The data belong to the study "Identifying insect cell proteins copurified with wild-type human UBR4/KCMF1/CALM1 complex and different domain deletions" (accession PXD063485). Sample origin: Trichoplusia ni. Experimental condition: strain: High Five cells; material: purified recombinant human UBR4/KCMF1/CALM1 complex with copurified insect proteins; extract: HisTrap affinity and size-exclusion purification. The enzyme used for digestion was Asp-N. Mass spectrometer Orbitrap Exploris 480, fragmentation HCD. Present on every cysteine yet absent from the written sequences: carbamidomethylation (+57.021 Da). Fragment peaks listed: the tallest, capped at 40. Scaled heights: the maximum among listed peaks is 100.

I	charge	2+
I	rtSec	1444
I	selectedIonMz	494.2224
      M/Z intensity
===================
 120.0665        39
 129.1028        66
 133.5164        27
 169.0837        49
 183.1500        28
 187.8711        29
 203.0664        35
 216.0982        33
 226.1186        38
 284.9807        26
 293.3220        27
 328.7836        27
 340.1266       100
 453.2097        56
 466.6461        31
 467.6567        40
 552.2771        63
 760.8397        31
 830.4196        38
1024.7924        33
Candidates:
* DSHIVSDNT | 99%
Chemical formula: C39H62N12O18
Calculated mass: 986.4305 Da
Share of listed intensity explained: 40%
Backbone bonds with an ion: 5 of 8
Protein match: Conserved oligomeric Golgi complex subunit 6 (LOC113493469, A0A7E5VG51)
Taxon: Trichoplusia ni
Residues the ladder does not order: D1-S2, S6-N8
Explained peaks:
mz,ion
340.1266,b3
552.2771,b5
453.2097,b4
120.0665,y1
203.0664,b2
216.0982,y2-H2O